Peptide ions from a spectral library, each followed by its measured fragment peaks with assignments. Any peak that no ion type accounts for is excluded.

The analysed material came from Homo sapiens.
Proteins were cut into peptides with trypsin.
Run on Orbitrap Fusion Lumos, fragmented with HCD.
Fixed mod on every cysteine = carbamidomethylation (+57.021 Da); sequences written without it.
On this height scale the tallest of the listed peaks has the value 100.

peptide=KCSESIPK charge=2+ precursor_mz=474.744
- 129.102 64% (y1-H2O)
- 147.113 25% (y1)
- 226.155 26% (y2-H2O)
- 244.165 100% (y2)
- 592.238 17% (b5)
- 660.360 21% (y6)
- 705.321 20% (b6)
- 820.384 17% (y7)
How sure: confident

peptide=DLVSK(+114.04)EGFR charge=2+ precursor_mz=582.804
- 175.119 9% (y1)
- 201.123 64% (a2)
- 229.118 53% (b2)
- 379.210 11% (y3)
- 468.746 13% (y7^2)
- 508.252 19% (y4)
- 750.384 13% (y5)
- 837.421 100% (y6)
- 936.491 44% (y7)
How sure: confident

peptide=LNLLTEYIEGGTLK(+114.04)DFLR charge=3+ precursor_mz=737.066
- 228.134 100% (b2)
- 341.218 28% (b3)
- 394.161 26% (int. TEY)
- 507.245 14% (int. LTEY)
- 681.864 16% (y11^2)
- 792.445 20% (y5)
- 878.450 18% (y14^2)
- 878.971 15% (b15-H2O^2)
- 905.518 18% (y6)
- 1063.592 17% (y8)
- 1120.614 90% (y9)
- 1249.646 74% (y10)
- 1362.725 28% (y11)
- 1525.814 19% (y12)
How sure: confident